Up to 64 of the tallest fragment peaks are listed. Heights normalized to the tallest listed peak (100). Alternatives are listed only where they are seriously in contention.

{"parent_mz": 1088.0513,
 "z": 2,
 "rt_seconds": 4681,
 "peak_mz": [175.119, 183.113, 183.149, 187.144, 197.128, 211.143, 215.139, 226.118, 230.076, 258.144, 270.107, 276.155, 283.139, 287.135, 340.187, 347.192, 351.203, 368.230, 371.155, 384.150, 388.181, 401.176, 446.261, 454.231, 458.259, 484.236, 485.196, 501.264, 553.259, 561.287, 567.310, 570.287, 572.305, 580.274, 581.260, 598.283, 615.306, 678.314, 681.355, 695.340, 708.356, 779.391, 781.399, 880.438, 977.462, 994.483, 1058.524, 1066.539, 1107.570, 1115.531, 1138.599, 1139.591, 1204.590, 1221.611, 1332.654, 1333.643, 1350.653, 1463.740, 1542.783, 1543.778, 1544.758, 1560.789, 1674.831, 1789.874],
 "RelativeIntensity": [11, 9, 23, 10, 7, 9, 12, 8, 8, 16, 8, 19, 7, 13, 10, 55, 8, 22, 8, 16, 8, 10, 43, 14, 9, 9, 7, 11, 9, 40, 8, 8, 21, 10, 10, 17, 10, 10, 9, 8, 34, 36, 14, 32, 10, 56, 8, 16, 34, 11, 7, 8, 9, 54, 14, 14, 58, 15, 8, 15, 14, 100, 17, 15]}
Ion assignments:
y2: 276.16
y3: 347.19
y4: 446.26
y5: 561.29
y6: 708.36
y7: 779.39
y8: 880.44
y9: 994.48
y10: 1107.57
y11: 1221.61
y12: 1350.65
y13: 1463.74
y14: 1560.79
y15: 1674.83
y16: 1789.87
b2: 215.14
b4: 501.26
b5: 615.31
y2-H2O: 258.14
y9-NH3: 977.46
y11-NH3: 1204.59
y12-H2O: 1332.65
y14-H2O: 1542.78
b2-H2O: 197.13
b3-H2O: 368.23
b4-NH3: 484.24
b5-NH3: 598.28
b6-NH3: 695.34
a2: 187.14
int(PI-CO): 183.15
int(PI): 211.14
int(DN): 230.08
int(K(carb)D): 287.14
int(PIE): 340.19
int(TK(carb)D): 388.18
int(K(carb)DN): 401.18
int(NPIE): 454.23
int(PIENL): 567.31
int(PIENLN): 681.36
Candidate sequences:
- LTK(carb)DNPIENLNTAFDVAEK (prob. 90%)
Intensity explained: 77%; Organism: Dreissena polymorpha; Order not fixed by the main ion series: L1-T2, E18-K19

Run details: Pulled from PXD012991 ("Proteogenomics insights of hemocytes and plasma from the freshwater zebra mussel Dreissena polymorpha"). Derived from Dreissena polymorpha. Digestion protease: trypsin. Acquired on Q Exactive.